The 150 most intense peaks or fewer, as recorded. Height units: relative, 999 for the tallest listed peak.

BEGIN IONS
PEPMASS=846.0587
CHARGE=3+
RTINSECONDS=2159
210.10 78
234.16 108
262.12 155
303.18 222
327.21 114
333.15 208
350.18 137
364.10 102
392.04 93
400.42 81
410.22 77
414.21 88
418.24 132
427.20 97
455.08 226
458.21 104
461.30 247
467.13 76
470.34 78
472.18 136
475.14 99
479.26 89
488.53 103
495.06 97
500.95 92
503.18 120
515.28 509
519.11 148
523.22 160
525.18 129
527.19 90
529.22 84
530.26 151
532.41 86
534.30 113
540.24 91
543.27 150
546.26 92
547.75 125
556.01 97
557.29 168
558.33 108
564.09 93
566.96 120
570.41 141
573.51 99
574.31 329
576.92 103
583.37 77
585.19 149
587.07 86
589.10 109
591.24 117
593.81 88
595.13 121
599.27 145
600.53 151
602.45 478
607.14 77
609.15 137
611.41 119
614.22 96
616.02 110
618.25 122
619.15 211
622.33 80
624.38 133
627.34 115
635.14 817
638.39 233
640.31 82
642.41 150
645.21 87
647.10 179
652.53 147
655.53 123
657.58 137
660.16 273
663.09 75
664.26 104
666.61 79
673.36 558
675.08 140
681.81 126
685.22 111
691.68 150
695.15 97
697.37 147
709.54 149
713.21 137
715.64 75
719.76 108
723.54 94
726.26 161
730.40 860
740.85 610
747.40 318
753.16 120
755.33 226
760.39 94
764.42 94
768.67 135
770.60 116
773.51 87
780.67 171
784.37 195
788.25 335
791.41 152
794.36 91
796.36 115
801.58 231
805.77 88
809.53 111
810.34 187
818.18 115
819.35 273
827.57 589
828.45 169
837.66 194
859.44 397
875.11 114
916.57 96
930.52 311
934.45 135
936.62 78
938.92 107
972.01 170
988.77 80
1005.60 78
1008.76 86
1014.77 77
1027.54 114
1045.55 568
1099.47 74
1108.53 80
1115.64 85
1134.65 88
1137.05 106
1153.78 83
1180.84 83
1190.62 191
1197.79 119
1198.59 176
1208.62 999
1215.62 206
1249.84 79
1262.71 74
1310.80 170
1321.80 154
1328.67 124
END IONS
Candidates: {"NFAQLVDPDNTIYDAEGASPN[Deamidated]GAR": "95%"}
Error: +1.1 ppm
Matched intensity: 28%
Precursor neutral mass: 2535.154 Da
Peak assignments:
  234.16 a2+
  262.12 b2+
  303.18 y3+
  333.15 b3+
  418.24 y4+
  461.30 b4+
  515.28 y5+
  557.29 b5-NH3+
  574.31 b5+
  602.45 y6+
  673.36 y7+
  730.40 y8+
  859.44 y9+
  875.11 y17++
  930.52 y10+
  1045.55 y11+
  1198.59 b11-NH3+
  1208.62 y12+
  1215.62 b11+
  1328.67 b12+

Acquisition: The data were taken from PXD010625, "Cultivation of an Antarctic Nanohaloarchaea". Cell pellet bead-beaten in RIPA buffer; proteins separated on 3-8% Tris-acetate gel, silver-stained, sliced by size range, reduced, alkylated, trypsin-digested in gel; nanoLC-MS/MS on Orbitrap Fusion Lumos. The sample: run type: fraction series; organism: Candidatus Nanohaloarchaeum antarcticus with Halorubrum lacusprofundi (enrichment co-culture); material: cells (whole cell protein extract); extract: SDS-PAGE gel slice, in-gel trypsin digest; fraction: gel slice above 315 kDa. Proteins were proteolysed with trypsin. Mass spectrometer used: Orbitrap Fusion Lumos. Low-resolution MS/MS; allow 0.5 m/z on fragment masses.